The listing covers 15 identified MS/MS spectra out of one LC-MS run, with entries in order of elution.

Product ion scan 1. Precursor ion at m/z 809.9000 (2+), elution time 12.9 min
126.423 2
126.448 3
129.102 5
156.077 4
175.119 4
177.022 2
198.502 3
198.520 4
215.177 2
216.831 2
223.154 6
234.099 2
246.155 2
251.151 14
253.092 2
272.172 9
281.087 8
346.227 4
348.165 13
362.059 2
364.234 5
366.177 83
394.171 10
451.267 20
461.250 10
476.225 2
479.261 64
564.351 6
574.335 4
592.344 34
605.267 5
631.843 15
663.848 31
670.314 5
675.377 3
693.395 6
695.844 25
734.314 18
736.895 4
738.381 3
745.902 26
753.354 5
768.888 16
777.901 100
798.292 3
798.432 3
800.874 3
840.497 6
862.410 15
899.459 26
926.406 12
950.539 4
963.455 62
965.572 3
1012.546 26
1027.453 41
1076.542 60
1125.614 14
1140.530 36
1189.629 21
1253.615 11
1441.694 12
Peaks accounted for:
175.119  y1 +R
246.155  y2 +A
926.406  y7
1027.453  y8 +T
1140.530  y9 +I
1253.615  y10 +L
695.844  y11^2 +H
753.354  y12^2 +D
366.177  b3 +IDH
479.261  b4 +L
592.344  b5 +I
693.395  b6 +T
950.539  b8 +KE
476.225  y4-CH4SO
605.267  y5-CH4SO
734.314  y6-CH4SO
862.410  y7-CH4SO
963.455  y8-CH4SO
1076.542  y9-CH4SO
1189.629  y10-CH4SO
663.848  y11-CH4SO^2
348.165  b3-H2O
461.250  b4-H2O
574.335  b5-H2O
675.377  b6-H2O
451.267  a4
564.351  a5
777.901  precursor-CH4SO^2
364.234  HLI internal
What it could be: {"IDHLITKEEM(ox)M(ox)AR": 0.99}
Mods: oxidation on M10 and oxidation on M11
Bond coverage: 9 of 12
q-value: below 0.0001
Source protein: PCI domain-containing protein (SMACR_04308, A0A8S9A2G9)
Protein positions: 463-475
Protein's organism: Sordaria macrospora
Order not fixed by the main ion series: K7-E8, E9-M11

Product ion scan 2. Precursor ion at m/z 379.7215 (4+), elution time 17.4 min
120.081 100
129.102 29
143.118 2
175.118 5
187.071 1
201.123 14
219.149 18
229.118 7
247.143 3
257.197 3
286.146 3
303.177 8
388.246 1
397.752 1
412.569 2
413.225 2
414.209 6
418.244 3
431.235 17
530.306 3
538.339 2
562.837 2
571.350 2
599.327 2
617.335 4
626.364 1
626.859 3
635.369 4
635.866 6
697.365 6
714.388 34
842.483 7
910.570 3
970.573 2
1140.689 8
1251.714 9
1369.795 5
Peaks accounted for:
175.118  y1 +R
303.177  y2 +Q
431.235  y3 +Q
530.306  y4 +V
617.335  y5 +S
714.388  y6 +P
842.483  y7 +K
970.573  y8 +K
1140.689  y10 +GL
635.369  y11^2 +E
247.143  b2 +FV
413.225  y3-H2O
414.209  y3-NH3
599.327  y5-H2O
697.365  y6-NH3
1251.714  y11-H2O
626.364  y11-H2O^2
626.859  y11-NH3^2
219.149  a2
187.071  EG internal
201.123  VE-CO internal
229.118  VE internal
257.197  KK internal
120.081  immonium F
What it could be: {"FVEGLKKPSVQQR": 0.99}
Mods: none
Bond coverage: 10 of 12
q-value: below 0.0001
Source protein: Trehalose-6-phosphate synthase (SMACR_06043, A0A8S8ZHB7)
Protein positions: 257-269
Protein's organism: Sordaria macrospora
Order not fixed by the main ion series: F1-V2, G4-L5

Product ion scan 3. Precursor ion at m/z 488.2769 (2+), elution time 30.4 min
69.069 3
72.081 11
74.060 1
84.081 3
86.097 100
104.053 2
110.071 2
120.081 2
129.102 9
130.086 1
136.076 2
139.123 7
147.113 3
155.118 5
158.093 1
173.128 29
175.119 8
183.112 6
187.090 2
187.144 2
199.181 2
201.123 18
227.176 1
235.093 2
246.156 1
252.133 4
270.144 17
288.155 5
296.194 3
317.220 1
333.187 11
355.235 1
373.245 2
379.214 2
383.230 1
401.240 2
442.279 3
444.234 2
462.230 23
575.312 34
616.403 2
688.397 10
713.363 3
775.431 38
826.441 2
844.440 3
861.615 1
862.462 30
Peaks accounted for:
175.119  y1 +R
246.156  y2 +A
333.187  y3 +S
462.230  y4 +E
575.312  y5 +L
688.397  y6 +L
775.431  y7 +S
862.462  y8 +S
201.123  b2 +IS
288.155  b3 +S
401.240  b4 +L
158.093  y1-NH3
379.214  y7-H2O^2
183.112  b2-H2O
270.144  b3-H2O
383.230  b4-H2O
173.128  a2
373.245  a4
199.181  LL-CO internal
227.176  LL internal
86.097  immonium L/I
What it could be: {"ISSLLESAR": 0.99}
Mods: none
Bond coverage: 8 of 8
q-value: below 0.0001
Source protein: Clathrin/coatomer adaptor adaptin-like N-terminal domain-containing protein (SMACR_04690, A0A8S8ZTF2)
Protein positions: 96-104
Protein's organism: Sordaria macrospora
Order not fixed by the main ion series: none

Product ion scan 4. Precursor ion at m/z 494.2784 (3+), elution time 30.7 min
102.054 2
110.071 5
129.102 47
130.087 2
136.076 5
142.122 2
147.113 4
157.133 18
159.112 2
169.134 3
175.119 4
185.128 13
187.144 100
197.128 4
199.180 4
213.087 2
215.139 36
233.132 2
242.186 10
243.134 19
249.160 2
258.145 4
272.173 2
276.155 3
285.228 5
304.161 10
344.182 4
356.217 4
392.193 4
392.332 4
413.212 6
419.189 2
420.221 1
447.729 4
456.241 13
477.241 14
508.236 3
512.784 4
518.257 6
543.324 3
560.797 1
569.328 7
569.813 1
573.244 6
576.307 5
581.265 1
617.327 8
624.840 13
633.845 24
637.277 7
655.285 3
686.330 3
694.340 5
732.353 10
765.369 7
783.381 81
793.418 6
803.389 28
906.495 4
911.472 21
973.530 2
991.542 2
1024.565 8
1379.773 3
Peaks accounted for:
147.113  y1 +K
276.155  y2 +E
413.212  y3 +H
573.244  y4 +C(cam)
686.330  y5 +L
783.381  y6 +P
392.193  y6^2
911.472  y7 +K
456.241  y7^2
1024.565  y8 +I
512.784  y8^2
569.328  y9^2 +I
633.845  y10^2 +E
1379.773  y11 +L
215.139  b2 +TL
344.182  b3 +E
129.102  y1-H2O
130.087  y1-NH3
258.145  y2-H2O
765.369  y6-H2O
447.729  y7-NH3^2
624.840  y10-H2O^2
197.128  b2-H2O
187.144  a2
242.186  IK internal
243.134  LE internal
356.217  LEI internal
508.236  PLC(cam)H internal
637.277  PLC(cam)HE internal
102.054  immonium E
110.071  immonium H
What it could be: {"TLEIIKPLC(cam)HEK": 0.99}
Mods: carbamidomethylation on C9
Bond coverage: 11 of 11
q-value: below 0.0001
Source protein: Porphobilinogen deaminase (SMACR_07975, A0A8S8ZMP3)
Protein positions: 225-236
Protein's organism: Sordaria macrospora
Order not fixed by the main ion series: none
Probable co-eluting peptide: SQVHEIVLVGGSTR (3+, m/z 494.61): y1 175.119, y4 420.221, y5 477.241, y6 576.307, b5 581.265, b7 793.418

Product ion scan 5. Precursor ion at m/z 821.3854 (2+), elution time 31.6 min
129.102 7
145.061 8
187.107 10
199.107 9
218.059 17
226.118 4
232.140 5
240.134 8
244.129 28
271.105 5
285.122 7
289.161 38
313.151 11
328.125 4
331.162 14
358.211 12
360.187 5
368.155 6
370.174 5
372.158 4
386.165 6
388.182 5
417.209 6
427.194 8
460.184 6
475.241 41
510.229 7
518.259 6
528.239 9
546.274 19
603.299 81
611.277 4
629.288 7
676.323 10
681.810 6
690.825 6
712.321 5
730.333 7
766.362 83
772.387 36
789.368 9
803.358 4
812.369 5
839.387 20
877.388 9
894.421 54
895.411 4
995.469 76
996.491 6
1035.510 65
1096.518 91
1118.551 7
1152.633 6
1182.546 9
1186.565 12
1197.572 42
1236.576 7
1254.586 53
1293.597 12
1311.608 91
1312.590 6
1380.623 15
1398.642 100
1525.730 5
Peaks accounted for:
232.140  y2 +RG
289.161  y3 +G
475.241  y4 +W
546.274  y5 +A
603.299  y6 +G
766.362  y7 +Y
894.421  y8 +Q
995.469  y9 +T
1096.518  y10 +T
1197.572  y11 +T
1254.586  y12 +G
1311.608  y13 +G
1398.642  y14 +S
145.061  b2 +SG
244.129  b3 +V
331.162  b4 +S
388.182  b5 +G
877.388  y8-NH3
1236.576  y12-H2O
1293.597  y13-H2O
1380.623  y14-H2O
690.825  y14-H2O^2
226.118  b3-H2O
313.151  b4-H2O
370.174  b5-H2O
427.194  b6-H2O
528.239  b7-H2O
629.288  b8-H2O
730.333  b9-H2O
360.187  a5
187.107  VS internal
What it could be: {"SGVSGGTTTQYGAWGRG": 0.99}
Mods: none
Bond coverage: 14 of 16
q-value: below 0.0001
Source protein: CNH domain-containing protein (SMACR_02300, A0A8S9A1D7)
Protein positions: 1138-1154
Protein's organism: Sordaria macrospora
Order not fixed by the main ion series: S1-G2, R16-G17

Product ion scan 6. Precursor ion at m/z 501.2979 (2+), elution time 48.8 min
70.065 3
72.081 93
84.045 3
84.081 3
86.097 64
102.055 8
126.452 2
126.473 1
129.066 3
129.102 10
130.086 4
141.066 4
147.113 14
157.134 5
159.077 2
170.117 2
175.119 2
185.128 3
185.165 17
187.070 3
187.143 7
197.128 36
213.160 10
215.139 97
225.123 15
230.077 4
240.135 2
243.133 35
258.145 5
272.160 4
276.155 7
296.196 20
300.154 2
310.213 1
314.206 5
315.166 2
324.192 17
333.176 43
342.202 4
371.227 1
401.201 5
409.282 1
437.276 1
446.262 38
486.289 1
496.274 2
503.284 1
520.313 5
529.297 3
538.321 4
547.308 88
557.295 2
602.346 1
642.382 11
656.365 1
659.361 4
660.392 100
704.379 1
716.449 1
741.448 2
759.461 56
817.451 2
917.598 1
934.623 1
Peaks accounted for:
147.113  y1 +K
276.155  y2 +E
333.176  y3 +G
446.262  y4 +L
547.308  y5 +T
660.392  y6 +L
759.461  y7 +V
243.133  b2 +EL
342.202  b3 +V
129.102  y1-H2O
130.086  y1-NH3
258.145  y2-H2O
315.166  y3-H2O
529.297  y5-H2O
642.382  y6-H2O
741.448  y7-H2O
371.227  y7-H2O^2
225.123  b2-H2O
324.192  b3-H2O
437.276  b4-H2O
538.321  b5-H2O
102.055  a1
215.139  a2
314.206  a3
159.077  GE-CO internal
185.165  LV-CO internal
187.070  GE internal
213.160  LV internal
272.160  TLG internal
300.154  LGE internal
401.201  TLGE internal
72.081  immonium V
84.045  immonium E-H2O
84.081  immonium K-NH3
86.097  immonium L/I
What it could be: {"ELVLTLGEK": 0.99}
Mods: none
Bond coverage: 7 of 8
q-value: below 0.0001
Source protein: Glycoside hydrolase family 92 protein (SMACR_00804, A0A8S8ZV75)
Protein positions: 759-767
Protein's organism: Sordaria macrospora
Order not fixed by the main ion series: E1-L2

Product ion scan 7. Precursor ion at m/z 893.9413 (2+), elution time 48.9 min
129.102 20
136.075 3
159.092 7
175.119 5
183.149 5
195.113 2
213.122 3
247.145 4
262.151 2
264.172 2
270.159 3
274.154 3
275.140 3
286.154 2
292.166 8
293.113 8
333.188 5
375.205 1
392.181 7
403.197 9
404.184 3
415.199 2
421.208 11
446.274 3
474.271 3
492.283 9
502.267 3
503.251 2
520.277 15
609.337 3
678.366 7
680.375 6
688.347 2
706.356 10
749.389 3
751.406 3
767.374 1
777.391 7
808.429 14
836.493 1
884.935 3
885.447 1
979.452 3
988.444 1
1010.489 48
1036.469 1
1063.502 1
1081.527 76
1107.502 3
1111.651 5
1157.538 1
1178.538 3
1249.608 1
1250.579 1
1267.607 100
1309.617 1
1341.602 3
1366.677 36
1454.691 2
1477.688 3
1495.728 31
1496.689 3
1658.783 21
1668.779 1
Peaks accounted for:
175.119  y1 +R
262.151  y2 +S
333.188  y3 +A
446.274  y4 +L
609.337  y5 +Y
680.375  y6 +A
751.406  y7 +A
808.429  y8 +G
1010.489  y10 +DS
1081.527  y11 +A
1267.607  y12 +W
1366.677  y13 +V
1495.728  y14 +E
1658.783  y15 +Y
292.166  b2 +KY
421.208  b3 +E
520.277  b4 +V
706.356  b5 +W
777.391  b6 +A
979.452  b8 +DS
1036.469  b9 +G
1107.502  b10 +A
1178.538  b11 +A
1341.602  b12 +Y
1454.691  b13 +L
1249.608  y12-H2O
1250.579  y12-NH3
274.154  b2-H2O
275.140  b2-NH3
403.197  b3-H2O
404.184  b3-NH3
502.267  b4-H2O
503.251  b4-NH3
688.347  b5-H2O
264.172  a2
492.283  a4
884.935  precursor-H2O^2
286.154  VW internal
293.113  YE internal
392.181  YEV internal
415.199  EVW internal
136.075  immonium Y
159.092  immonium W
What it could be: {"KYEVWADSGAAYLASR": 0.99}
Mods: none
Bond coverage: 14 of 15
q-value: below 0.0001
Source protein: Uncharacterized protein (SMACR_01951, A0A8S8ZGL8)
Protein positions: 130-145
Protein's organism: Sordaria macrospora
Order not fixed by the main ion series: D7-S8

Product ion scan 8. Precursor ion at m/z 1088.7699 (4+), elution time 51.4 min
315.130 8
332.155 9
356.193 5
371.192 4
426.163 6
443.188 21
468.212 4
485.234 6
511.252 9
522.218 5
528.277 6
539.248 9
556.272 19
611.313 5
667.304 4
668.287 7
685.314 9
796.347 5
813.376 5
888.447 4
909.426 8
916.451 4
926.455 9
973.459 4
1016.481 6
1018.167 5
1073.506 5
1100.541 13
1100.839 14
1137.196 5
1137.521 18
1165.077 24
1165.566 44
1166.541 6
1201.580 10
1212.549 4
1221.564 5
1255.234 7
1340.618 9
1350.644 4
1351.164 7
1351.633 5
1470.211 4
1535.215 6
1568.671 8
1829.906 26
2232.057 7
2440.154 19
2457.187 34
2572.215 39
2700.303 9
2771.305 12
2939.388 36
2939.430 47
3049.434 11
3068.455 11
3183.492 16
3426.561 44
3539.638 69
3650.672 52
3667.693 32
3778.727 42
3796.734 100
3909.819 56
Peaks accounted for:
888.447  y8
1201.580  y11 +PSE
1829.906  y16
1016.481  y18^2 +SD
2232.057  y20 +SL
1165.077  y21^2 +P
2457.187  y22 +Q
2572.215  y23 +D
2700.303  y24 +K
1350.644  y24^2
2771.305  y25 +A
2939.430  y27 +PA
1470.211  y27^2
3068.455  y28 +E
3183.492  y29 +D
3426.561  y31 +QD
3539.638  y32 +L
3667.693  y33 +Q
3796.734  y34 +E
3909.819  y35 +L
315.130  b3 +AEN
443.188  b4 +Q
556.272  b5 +L
685.314  b6 +E
813.376  b7 +Q
926.455  b8 +L
2440.154  y22-NH3
3650.672  y33-NH3
3778.727  y34-H2O
426.163  b4-NH3
539.248  b5-NH3
667.304  b6-H2O
668.287  b6-NH3
796.347  b7-NH3
909.426  b8-NH3
528.277  a5
356.193  NQL internal
371.192  QLE internal
485.234  ENQL internal
611.313  PAAKDQ internal
What it could be: {"AENQLEQLQDDEPAAKDQPSLSDEETLRPSENSQSSIPR": 0.99}
Mods: none
Bond coverage: 19 of 38
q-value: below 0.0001
Source protein: Uncharacterized protein (SMACR_00735, A0A8S9A2D8)
Protein positions: 104-142
Protein's organism: Sordaria macrospora
Order not fixed by the main ion series: A1-N3, Q9-D10, P13-A14, S20-L21, S22-D23, E24-R28, P29-E31, N32-R39

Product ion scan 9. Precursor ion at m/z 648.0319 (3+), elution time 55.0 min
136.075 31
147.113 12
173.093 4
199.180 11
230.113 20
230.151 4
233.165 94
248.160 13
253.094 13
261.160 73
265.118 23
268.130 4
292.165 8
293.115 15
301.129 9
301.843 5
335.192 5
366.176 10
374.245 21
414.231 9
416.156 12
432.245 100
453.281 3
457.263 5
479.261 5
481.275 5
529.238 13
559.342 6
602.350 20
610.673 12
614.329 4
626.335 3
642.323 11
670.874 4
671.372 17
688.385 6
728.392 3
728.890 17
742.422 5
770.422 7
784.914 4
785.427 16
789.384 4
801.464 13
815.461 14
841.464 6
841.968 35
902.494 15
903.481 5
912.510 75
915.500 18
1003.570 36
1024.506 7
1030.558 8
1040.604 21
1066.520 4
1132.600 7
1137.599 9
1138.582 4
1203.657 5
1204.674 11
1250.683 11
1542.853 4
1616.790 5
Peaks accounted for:
147.113  y1 +K
248.160  y2 +T
335.192  y3 +S
432.245  y4 +P
815.461  y9
912.510  y10 +P
1040.604  y11 +K
1203.657  y12 +Y
728.392  y14^2 +DH
784.914  y15^2 +I
841.464  y16^2 +L
261.160  b2 +LF
374.245  b3 +L
602.350  b5 +ID
902.494  b7 +HY
1030.558  b8 +K
670.874  b12^2
230.151  y2-H2O
414.231  y4-H2O
233.165  a2
253.094  DH internal
292.165  YK internal
301.129  HY internal
366.176  IDH internal
416.156  DHY internal
479.261  LIDH internal
481.275  PGGVGI internal
529.238  IDHY internal
136.075  immonium Y
What it could be: {"LFLIDHYKPGGVGIPSTK": 0.99}
Mods: none
Bond coverage: 13 of 17
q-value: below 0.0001
Source protein: Glutathione S-transferase (SMACR_01241, A0A8S8ZHI3)
Protein positions: 262-279
Protein's organism: Sordaria macrospora
Order not fixed by the main ion series: L1-F2, G10-V12, G13-I14

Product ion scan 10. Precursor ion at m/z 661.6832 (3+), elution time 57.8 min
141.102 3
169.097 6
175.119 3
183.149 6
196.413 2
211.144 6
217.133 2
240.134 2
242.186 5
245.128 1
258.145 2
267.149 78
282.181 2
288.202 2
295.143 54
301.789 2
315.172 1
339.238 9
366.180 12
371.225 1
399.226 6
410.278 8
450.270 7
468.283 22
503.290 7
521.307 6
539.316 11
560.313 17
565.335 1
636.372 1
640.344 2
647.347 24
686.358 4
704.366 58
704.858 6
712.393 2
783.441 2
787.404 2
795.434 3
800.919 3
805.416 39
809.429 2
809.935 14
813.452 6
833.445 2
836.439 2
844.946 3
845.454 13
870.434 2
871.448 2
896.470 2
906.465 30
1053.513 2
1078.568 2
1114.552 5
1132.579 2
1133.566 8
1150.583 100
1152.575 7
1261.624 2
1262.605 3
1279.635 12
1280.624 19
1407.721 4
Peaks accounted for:
175.119  y1 +R
288.202  y2 +L
503.290  y4 +SQ
560.313  y5 +G
647.347  y6 +S
704.366  y7 +G
805.416  y8 +T
906.465  y9 +T
1053.513  y10 +F
1150.583  y11 +P
1279.635  y12 +E
1407.721  y13 +K
809.429  y15^2 +PL
844.946  y16^2 +A
295.143  b2 +FF
366.180  b3 +A
833.445  b7
640.344  b11^2
315.172  y6-H2O^2
686.358  y7-H2O
787.404  y8-H2O
1132.579  y11-H2O
1133.566  y11-NH3
1261.624  y12-H2O
1262.605  y12-NH3
800.919  y15-NH3^2
836.439  y16-NH3^2
267.149  a2
141.102  AP-CO internal
169.097  AP internal
183.149  PL-CO internal
211.144  PL internal
217.133  PF-CO internal
240.134  KE-H2O internal
242.186  LK internal
245.128  PF internal
258.145  KE internal
282.181  APL internal
339.238  PLK internal
371.225  LKE internal
410.278  APLK internal
468.283  PLKE internal
565.335  PLKEP internal
What it could be: {"FFAPLKEPFTTGSGSQLR": 0.99}
Mods: none
Bond coverage: 14 of 17
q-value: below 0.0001
Source protein: HAD-like protein (SMACR_06527, A0A8S8ZGS7)
Protein positions: 19-36
Protein's organism: Sordaria macrospora
Order not fixed by the main ion series: P4-L5, S15-Q16

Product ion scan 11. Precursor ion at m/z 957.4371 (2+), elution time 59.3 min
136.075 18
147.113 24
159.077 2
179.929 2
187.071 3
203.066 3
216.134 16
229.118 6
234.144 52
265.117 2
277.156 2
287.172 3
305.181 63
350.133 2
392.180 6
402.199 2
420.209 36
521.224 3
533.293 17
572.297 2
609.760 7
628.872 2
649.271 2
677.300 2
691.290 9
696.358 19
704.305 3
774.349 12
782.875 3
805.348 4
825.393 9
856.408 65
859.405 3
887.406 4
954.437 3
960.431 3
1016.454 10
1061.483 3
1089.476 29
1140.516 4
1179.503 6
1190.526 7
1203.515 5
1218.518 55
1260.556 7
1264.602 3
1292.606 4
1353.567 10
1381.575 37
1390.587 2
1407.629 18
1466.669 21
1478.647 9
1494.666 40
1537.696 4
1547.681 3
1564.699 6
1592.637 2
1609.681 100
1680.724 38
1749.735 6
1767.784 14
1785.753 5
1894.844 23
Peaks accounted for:
147.113  y1 +K
234.144  y2 +S
305.181  y3 +A
420.209  y4 +D
533.293  y5 +L
696.358  y6 +Y
825.393  y7 +E
954.437  y8 +E
1140.516  y9 +W
782.875  y13^2
856.408  y14^2 +F
203.066  b2 +SD
350.133  b3 +F
774.349  b7
960.431  b8 +W
1089.476  b9 +E
1218.518  b10 +E
609.760  b10^2
1381.575  b11 +Y
691.290  b11^2
1494.666  b12 +L
1609.681  b13 +D
805.348  b13^2
1680.724  b14 +A
1767.784  b15 +S
216.134  y2-H2O
287.172  y3-H2O
402.199  y4-H2O
1592.637  b13-NH3
1749.735  b15-H2O
1061.483  a9
1190.526  a10
1466.669  a12
159.077  AS internal
187.071  DA internal
229.118  LD internal
277.156  YL internal
392.180  YLD internal
521.224  EYLD internal
136.075  immonium Y
What it could be: {"SDFGPNRWEEYLDASK": 0.99}
Mods: none
Bond coverage: 11 of 15
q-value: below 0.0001
Order not fixed by the main ion series: S1-D2, G4-R7

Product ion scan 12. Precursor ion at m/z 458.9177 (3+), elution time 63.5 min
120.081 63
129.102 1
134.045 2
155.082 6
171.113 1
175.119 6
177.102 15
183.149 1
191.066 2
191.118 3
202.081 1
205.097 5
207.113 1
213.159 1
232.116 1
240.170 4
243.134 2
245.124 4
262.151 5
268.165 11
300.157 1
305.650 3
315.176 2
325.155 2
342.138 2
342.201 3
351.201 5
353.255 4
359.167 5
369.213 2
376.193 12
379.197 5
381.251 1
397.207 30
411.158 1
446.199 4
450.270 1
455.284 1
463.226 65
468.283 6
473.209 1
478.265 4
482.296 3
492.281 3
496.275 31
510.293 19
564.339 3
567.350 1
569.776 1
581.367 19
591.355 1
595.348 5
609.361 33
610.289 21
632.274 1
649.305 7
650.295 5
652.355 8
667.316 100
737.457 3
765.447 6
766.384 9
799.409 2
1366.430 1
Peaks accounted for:
175.119  y1 +R
262.151  y2 +S
376.193  y3 +N
463.226  y4 +S
232.116  y4^2
610.289  y5 +F
305.650  y5^2
667.316  y6 +G
766.384  y7 +V
268.165  b3 +IPG
381.251  b4 +L
510.293  b5 +E
609.361  b6 +V
765.447  b8 +VG
245.124  y2-NH3
359.167  y3-NH3
446.199  y4-NH3
649.305  y6-H2O
650.295  y6-NH3
325.155  y6-H2O^2
492.281  b5-H2O
591.355  b6-H2O
183.149  a2
240.170  a3
353.255  a4
482.296  a5
581.367  a6
737.457  a8
155.082  PG internal
171.113  GL internal
177.102  GF-CO internal
202.081  SN internal
205.097  GF internal
243.134  LE internal
300.157  GLE internal
342.201  LEV internal
397.207  PGLE internal
496.275  PGLEV internal
595.348  PGLEVV internal
120.081  immonium F
What it could be: {"IPGLEVVGFSNSR": 0.99}
Mods: none
Bond coverage: 10 of 12
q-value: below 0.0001
Source protein: Uncharacterized protein (SMACR_04504, A0A8S9A058)
Protein positions: 211-223
Protein's organism: Sordaria macrospora
Order not fixed by the main ion series: I1-G3

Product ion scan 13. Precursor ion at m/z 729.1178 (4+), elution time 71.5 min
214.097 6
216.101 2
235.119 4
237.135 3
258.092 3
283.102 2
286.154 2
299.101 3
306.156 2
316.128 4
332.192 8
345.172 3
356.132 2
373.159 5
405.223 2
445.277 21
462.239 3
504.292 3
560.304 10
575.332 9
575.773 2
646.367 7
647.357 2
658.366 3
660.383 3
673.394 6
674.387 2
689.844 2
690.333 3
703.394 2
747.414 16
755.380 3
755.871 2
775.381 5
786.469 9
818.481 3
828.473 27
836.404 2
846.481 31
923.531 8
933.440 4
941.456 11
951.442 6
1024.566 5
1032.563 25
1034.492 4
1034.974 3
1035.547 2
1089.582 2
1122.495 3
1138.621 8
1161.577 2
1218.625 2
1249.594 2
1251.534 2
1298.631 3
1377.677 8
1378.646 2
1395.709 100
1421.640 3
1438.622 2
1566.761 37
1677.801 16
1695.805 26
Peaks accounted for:
332.192  y3 +GQK
445.277  y4 +L
560.304  y5 +D
673.394  y6 +L
786.469  y7 +L
923.531  y8 +H
1024.566  y9 +T
1138.621  y10 +N
1298.631  y11 +C(cam)
1395.709  y12 +P
755.380  y13^2 +N
1566.761  y14 +G
1695.805  y15 +E
941.456  y16^2 +W
1034.492  y17^2 +W
306.156  b3 +APH
405.223  b4 +V
462.239  b5 +G
575.332  b6 +I
646.367  b7 +A
747.414  b8 +T
846.481  b9 +V
1032.563  b10 +W
1218.625  b11 +W
1377.677  y12-H2O
689.844  y12-NH3^2
775.381  y14-NH3^2
1677.801  y15-H2O
828.473  b9-H2O
235.119  PH internal
237.135  HV internal
258.092  PC(cam) internal
286.154  VW internal
316.128  WE internal
504.292  PHVGI internal
What it could be: {"APHVGIATVWWEGNPC(cam)NTHLLDLGQK": 0.99}
Mods: carbamidomethylation on C16
Bond coverage: 21 of 25
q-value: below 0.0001
Source protein: dihydroxy-acid dehydratase (SMACR_02039, A0A8S8ZSF6)
Protein positions: 78-103
Protein's organism: Sordaria macrospora
Order not fixed by the main ion series: A1-H3, G24-K26

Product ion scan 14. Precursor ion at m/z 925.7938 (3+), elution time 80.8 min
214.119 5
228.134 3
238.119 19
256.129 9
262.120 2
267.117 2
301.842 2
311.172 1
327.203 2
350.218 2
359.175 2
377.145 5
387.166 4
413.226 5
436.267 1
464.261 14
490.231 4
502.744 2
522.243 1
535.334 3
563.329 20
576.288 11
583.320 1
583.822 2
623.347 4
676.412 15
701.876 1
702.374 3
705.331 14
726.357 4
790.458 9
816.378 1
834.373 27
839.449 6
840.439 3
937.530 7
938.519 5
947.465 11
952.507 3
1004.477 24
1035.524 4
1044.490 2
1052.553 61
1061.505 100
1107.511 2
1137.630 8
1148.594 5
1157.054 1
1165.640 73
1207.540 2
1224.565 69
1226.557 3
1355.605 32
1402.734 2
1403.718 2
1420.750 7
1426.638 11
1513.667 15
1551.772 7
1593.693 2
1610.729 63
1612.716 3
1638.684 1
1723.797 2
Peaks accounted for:
413.226  y3 +THR
576.288  y4 +Y
705.331  y5 +E
834.373  y6 +E
947.465  y7 +I
1004.477  y8 +G
502.744  y8^2
1061.505  y9 +G
1224.565  y10 +Y
1355.605  y11 +M
1426.638  y12 +A
1513.667  y13 +S
1610.729  y14 +P
1723.797  y15 +L
214.119  b2 +NV
327.203  b3 +L
464.261  b4 +H
563.329  b5 +V
676.412  b6 +I
790.458  b7 +N
937.530  b8 +F
1052.553  b9 +D
1165.640  b10 +L
583.320  b10^2
1420.750  b13 +PSA
522.243  y9-H2O^2
1207.540  y10-NH3
1593.693  y14-NH3
1035.524  b9-NH3
1148.594  b10-NH3
1402.734  b13-H2O
1403.718  b13-NH3
701.876  b13-H2O^2
702.374  b13-NH3^2
436.267  a4
535.334  a5
228.134  IN internal
238.119  PSA-H2O internal
256.129  PSA internal
262.120  NF internal
350.218  VLH internal
377.145  NFD internal
387.166  PSAM internal
490.231  INFD internal
What it could be: {"NVLHVINFDLPSAMYGGIEEYTHR": 0.99}
Mods: none
Bond coverage: 20 of 23
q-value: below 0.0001
Source protein: RNA helicase (SMACR_05246, A0A8S8ZUH8)
Protein positions: 482-505
Protein's organism: Sordaria macrospora
Order not fixed by the main ion series: N1-V2, T22-R24

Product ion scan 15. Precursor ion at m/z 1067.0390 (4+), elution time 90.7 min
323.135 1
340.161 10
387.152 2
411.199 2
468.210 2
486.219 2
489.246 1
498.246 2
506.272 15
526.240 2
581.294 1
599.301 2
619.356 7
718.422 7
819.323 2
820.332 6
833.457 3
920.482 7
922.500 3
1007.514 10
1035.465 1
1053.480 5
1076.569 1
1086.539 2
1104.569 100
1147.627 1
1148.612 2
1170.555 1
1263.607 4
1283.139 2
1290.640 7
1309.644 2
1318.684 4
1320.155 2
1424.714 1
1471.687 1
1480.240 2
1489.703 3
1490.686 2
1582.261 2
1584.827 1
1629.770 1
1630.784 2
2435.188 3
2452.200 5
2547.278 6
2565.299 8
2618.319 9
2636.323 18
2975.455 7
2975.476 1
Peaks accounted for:
506.272  y4
619.356  y5 +L
718.422  y6 +V
833.457  y7 +D
920.482  y8 +S
1007.514  y9 +S
1104.569  y10 +P
1290.640  y11 +W
1629.770  y14 +PNQ
486.219  b4
599.301  b5 +L
1053.480  b9
1263.607  b11 +PL
1489.703  b13 +PE
2452.200  b22
2565.299  b23 +L
1283.139  b23^2
2636.323  b24 +A
1318.684  b24^2
2975.476  b27 +PNQ
489.246  y4-NH3
1086.539  y10-H2O
468.210  b4-H2O
581.294  b5-H2O
1035.465  b9-H2O
1471.687  b13-H2O
2435.188  b22-NH3
2547.278  b23-H2O
2618.319  b24-H2O
1309.644  b24-H2O^2
340.161  PNQ internal
387.152  PSSD internal
411.199  APNQ internal
526.240  PNQW internal
1630.784  y14 isotope
What it could be: {"EQIDLSTEHPLPEPGAPLHYNLLAPNQWPSSDVLPSFR": 0.90}
Mods: none
Bond coverage: 16 of 37
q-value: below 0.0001
Source protein: Fe2OG dioxygenase domain-containing protein (SMACR_05760, A0A8S8ZJZ9)
Protein positions: 97-134
Protein's organism: Sordaria macrospora
Order not fixed by the main ion series: E1-D4, S6-H9, P10-L11, P12-E13, P14-L22, P25-Q27, P35-R38

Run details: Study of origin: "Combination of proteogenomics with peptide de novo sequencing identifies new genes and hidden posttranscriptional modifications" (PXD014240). Taxonomy: Sordaria macrospora. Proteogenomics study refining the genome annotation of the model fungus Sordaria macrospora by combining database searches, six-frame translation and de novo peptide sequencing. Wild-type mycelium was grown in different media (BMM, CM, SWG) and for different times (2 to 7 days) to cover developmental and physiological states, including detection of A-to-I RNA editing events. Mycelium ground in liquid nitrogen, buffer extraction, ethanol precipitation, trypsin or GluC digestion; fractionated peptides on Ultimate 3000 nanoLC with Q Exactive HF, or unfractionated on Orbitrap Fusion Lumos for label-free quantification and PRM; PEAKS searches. The sample: strain: R19027 (wild type); genotype: wild type; genome: PRJNA391581; material: mycelium; time: 7 days; medium: BMM liquid medium; method: trypsin digestion, pH 8. The proteins had been digested by trypsin.